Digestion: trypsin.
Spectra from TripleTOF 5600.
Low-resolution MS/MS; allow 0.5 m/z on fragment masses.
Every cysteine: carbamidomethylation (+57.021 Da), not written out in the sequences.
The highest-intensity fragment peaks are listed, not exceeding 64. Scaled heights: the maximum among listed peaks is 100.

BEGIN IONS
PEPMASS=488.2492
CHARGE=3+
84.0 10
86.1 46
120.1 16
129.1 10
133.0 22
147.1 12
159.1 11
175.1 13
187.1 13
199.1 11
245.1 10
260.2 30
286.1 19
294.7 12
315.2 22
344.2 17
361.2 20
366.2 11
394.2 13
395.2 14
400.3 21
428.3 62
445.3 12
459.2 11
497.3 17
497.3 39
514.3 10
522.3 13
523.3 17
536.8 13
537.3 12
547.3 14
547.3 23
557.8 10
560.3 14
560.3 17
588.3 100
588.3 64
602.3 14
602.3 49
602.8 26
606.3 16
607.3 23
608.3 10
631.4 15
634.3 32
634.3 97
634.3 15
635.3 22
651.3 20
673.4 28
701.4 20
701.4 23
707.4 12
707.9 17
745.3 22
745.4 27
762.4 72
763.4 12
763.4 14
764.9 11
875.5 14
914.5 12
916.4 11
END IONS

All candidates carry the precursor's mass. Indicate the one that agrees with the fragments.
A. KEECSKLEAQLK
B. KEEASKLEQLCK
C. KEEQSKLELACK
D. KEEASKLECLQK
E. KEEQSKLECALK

A, sequence KEECSKLEAQLK. Matched b and y fragment ions: 14 for A, 6 for B, 5 for C, 5 for D and 6 for E.

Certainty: 0.90
Not ruled out: RSAICIQSWWR (0.05)
Matched peaks, taking the likeliest candidate: Imm-L/I = 86.1; y(1)-H2O = 129.1; y(1) = 147.1; y(2) = 260.2; y(5)++ = 294.7; y(4) = 459.2; b(4) = 547.3; y(5) = 588.3; b(10)++ = 602.3; a(5) = 606.3; b(5) = 634.3; y(6) = 701.4; b(6) = 762.4; b(6) M+1 = 763.4; b(7) = 875.5